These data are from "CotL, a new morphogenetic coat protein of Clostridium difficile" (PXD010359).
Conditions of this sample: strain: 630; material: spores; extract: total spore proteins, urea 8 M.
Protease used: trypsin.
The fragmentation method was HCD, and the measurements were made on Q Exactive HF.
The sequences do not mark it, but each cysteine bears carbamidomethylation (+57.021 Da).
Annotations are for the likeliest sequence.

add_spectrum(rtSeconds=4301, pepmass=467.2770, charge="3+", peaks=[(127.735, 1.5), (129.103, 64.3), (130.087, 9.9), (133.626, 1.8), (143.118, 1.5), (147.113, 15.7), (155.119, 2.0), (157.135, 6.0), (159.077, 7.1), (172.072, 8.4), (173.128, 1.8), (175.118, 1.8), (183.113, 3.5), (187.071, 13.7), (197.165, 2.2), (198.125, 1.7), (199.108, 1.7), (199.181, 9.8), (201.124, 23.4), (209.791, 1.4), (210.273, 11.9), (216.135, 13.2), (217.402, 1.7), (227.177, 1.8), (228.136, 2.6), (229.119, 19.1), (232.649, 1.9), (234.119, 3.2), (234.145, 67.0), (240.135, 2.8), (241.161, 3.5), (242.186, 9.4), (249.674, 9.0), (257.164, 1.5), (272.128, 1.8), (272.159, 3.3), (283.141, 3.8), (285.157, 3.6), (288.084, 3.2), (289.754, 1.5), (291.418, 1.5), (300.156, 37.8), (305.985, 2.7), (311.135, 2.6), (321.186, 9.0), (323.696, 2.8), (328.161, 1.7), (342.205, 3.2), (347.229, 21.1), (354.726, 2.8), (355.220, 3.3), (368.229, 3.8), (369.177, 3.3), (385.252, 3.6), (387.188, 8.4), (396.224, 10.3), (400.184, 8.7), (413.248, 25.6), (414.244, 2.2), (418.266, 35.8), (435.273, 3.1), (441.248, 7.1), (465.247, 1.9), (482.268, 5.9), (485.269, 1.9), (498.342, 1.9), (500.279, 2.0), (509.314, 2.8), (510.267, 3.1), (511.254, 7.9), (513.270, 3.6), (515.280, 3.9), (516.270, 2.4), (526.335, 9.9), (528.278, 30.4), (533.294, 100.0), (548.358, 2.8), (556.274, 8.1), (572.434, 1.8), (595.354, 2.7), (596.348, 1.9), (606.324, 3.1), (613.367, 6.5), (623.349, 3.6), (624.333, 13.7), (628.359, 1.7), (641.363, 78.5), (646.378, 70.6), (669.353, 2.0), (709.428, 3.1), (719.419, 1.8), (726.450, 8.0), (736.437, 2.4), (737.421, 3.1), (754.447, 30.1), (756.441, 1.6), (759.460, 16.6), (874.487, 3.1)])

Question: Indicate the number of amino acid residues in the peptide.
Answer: The peptide is 13 residues long.

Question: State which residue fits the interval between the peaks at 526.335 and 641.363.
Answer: Here the gap is 115.028, a match for aspartate (D) with its residue mass of 115.027.

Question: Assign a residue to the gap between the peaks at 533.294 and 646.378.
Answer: The separation is 113.084, consistent with leucine or isoleucine (L/I) at residue mass 113.084.

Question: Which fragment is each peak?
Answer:
ion	m/z
y1 +K	147.113
y2 +S	234.145
y3 +L	347.229
y4 +A	418.266
y5 +D	533.294
y6 +I	646.378
y6++	323.696
y7 +I	759.460
y8 +D	874.487
b2 +IK	242.186
b4 +GN	413.248
b5 +L	526.335
b6 +D	641.363
b6++	321.186
b7 +I	754.447
y1-H2O	129.103
y1-NH3	130.087
y2-H2O	216.135
y4-NH3++	201.124
y5-H2O	515.280
y5-NH3	516.270
b4-NH3	396.224
b4-H2O++	198.125
b5-NH3	509.314
b6-H2O	623.349
b6-NH3	624.333
b7-H2O	736.437
b7-NH3	737.421
a5	498.342
a6	613.367
a7	726.450
internal-DA-CO	159.077
internal-GN	172.072
internal-DA	187.071
internal-II-CO	199.181
internal-II	227.177
internal-NL	228.136
internal-LD	229.119
internal-ALS	272.159
internal-GNL	285.157
internal-IDA	300.156
internal-LDI	342.205
internal-DALS	387.188
internal-GNLD	400.184

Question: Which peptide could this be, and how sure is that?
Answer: IKGNLDIIDALSK - confident, 99%

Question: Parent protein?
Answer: Uncharacterized protein (CD630_05890, Q189D4), residues 358 to 370.

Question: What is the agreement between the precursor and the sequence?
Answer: Taking 467.2767 as the calculated m/z, the error equals +0.7 ppm.